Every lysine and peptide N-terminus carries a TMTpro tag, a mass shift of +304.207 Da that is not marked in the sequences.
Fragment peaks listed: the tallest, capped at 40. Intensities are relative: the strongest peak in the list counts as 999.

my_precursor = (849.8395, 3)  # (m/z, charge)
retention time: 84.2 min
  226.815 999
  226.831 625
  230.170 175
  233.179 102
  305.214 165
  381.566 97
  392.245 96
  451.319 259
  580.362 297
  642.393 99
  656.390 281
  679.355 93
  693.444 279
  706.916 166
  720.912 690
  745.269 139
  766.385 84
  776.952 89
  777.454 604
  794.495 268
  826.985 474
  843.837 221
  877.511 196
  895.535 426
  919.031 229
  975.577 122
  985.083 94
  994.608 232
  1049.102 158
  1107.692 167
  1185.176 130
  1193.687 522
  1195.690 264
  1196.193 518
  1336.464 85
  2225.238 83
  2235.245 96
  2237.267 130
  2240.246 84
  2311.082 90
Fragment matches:
y1 +K: 451.319
y2 +E: 580.362
y3 +I: 693.444
y4 +T: 794.495
y5 +T: 895.535
y6 +V: 994.608
y7 +I: 1107.692
b1 +S: 392.245
b4 +SAE: 679.355
b5 +S: 766.385
b7^2 +LK: 656.390
b8^2 +E: 720.912
b9^2 +I: 777.454
b10^2 +V: 826.985
b11^2 +T: 877.511
b14^2 +TIE: 1049.102
b12-H2O^2: 919.031
b13-H2O^2: 975.577
precursor-H2O^3: 843.837
whole tag: 305.214
Candidates, best first:
1. SSAESLKEIVTTIEK (0.99)
Mods: only the fixed ones | Intensity explained: 54% | Backbone bonds with an ion: 11 of 14 | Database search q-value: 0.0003 | Protein match: Chemotaxis protein (mcp, Q6MIG6) | Observed mass: 2546.497 Da | Stretches of unproven order: S2-E4, L6-K7

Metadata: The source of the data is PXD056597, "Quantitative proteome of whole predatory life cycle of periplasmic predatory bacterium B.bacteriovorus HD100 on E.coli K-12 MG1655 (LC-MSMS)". The sample material stems from Bdellovibrio bacteriovorus HD100. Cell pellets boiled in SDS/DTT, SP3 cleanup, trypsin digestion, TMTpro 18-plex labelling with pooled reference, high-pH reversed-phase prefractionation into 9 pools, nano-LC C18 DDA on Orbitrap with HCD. Conditions of this sample: strain: HD100 and K-12 MG1655; material: cell pellet; genotype: wild type; medium: Ca/HEPES buffer. The peptides result from digestion with trypsin. The instrument in this experiment was Orbitrap Fusion Lumos.